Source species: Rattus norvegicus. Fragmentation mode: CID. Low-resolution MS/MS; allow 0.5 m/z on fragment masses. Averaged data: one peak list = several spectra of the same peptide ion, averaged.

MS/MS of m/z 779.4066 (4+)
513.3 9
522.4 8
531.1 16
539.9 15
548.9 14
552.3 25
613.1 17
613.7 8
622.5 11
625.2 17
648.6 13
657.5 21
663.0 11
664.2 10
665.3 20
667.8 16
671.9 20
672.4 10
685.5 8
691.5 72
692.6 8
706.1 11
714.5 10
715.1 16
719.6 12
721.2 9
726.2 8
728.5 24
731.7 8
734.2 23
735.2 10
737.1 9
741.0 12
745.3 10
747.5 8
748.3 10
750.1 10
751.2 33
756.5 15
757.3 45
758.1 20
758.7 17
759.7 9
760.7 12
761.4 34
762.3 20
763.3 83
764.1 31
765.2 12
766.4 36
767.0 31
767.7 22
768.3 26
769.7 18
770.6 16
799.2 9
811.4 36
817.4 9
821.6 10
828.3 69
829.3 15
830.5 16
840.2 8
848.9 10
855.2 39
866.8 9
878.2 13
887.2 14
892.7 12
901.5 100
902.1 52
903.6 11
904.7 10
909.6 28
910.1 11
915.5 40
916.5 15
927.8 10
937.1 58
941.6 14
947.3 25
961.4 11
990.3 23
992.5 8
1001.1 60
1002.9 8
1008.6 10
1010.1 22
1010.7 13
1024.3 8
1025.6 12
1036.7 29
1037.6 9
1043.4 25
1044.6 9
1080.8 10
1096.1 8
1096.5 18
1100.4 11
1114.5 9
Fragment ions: 552.3 = y4, 665.3 = y5 +I, 915.5 = y7 +SY, 1043.4 = y8 +Q, 1114.5 = y9 +A, 766.4 = y13 2+, 830.5 = y14 2+ +K, 887.2 = y15 2+ +L, 1010.1 = y17 2+ +FV, 1096.1 = y19 2+ +TA, 811.4 = b7, 901.5 = b16 2+, 1001.1 = b18 2+ +AQ, 763.3 = b21 3+ +AQS, 855.2 = b23 3+ +YI, 828.3 = y6 or b15 2+, 1025.6 = b9 or y8-H2O, 1036.7 = b19 2+ or y18-H2O 2+, 916.5 = y7 13C, 1044.6 = y8 13C
Likeliest peptide: HSQGNTWLTAFVLKAFAQAQSYIYIEK
Certainty: very high
Lower-ranked matches: -
Explained intensity: 34%; Taxon: Rattus norvegicus